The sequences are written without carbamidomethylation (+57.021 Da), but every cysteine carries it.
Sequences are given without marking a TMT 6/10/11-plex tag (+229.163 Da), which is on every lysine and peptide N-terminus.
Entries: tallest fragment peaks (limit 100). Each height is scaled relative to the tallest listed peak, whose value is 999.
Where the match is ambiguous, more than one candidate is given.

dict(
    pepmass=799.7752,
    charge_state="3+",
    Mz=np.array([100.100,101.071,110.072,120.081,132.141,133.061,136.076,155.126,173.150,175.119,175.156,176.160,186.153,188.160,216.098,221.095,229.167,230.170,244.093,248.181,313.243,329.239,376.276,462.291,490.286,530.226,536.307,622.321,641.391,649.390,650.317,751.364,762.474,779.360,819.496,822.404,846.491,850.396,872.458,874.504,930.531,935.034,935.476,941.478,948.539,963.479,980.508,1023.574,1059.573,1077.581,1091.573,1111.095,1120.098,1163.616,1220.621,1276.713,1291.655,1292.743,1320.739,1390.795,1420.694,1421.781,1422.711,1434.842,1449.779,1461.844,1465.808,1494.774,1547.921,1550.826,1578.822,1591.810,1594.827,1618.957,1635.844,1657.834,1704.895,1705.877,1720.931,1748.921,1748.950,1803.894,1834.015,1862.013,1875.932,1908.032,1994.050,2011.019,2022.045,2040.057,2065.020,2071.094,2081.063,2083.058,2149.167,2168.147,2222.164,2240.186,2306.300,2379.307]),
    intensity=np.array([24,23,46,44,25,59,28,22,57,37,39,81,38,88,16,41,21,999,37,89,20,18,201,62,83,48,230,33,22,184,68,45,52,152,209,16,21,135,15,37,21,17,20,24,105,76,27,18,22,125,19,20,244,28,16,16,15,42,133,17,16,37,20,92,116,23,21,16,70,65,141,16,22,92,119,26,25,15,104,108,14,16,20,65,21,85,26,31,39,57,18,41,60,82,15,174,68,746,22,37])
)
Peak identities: {"y1": 376.28, "y2": 536.31, "y3": 649.39, "y4": 762.47, "y5": 819.50, "y6": 948.54, "y7": 1077.58, "y8": 1434.84, "y9": 1547.92, "y10": 1618.96, "y11^2": 874.50, "y12": 1908.03, "y13": 2071.09, "b2": 490.29, "b3": 650.32, "b4": 779.36, "b5": 850.40, "b6": 963.48, "b7": 1320.74, "b8": 1449.78, "b9": 1578.82, "b10": 1635.84, "b11": 1748.92, "b12": 1862.01, "b13": 2022.05, "y6-18": 930.53, "y7-18": 1059.57, "a2": 462.29, "a3": 622.32, "a4": 751.36, "a5": 822.40, "a7": 1292.74, "a8": 1421.78, "a9": 1550.83, "a11": 1720.93, "a12": 1834.02, "a13": 1994.05, "imm. Y": 136.08, "whole tag": 230.17}
Potential peptides:
* PYCEALKEEGLLCK (confident, 99%)
Mods: only the fixed ones
Elemental formula: C98[13C]12H180N21[15N]3O30S2
Monoisotopic mass: 2396.3052 Da
Intensity explained: 59%
Bond coverage: 13 of 13
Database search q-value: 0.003
From protein: Ornithine aminotransferase 2 (rocD2, P60297)
Position in protein: 351-364
Species: Staphylococcus aureus
Observed mass: 2396.304 Da
Order not fixed by the main ion series: none

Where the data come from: The biological material was derived from Staphylococcus aureus. Experimental condition: tmt mix: ticagrelor doses and temperatures (2D thermal proteome profiling). The proteins had been digested by trypsin. Instrument for these spectra: Q Exactive.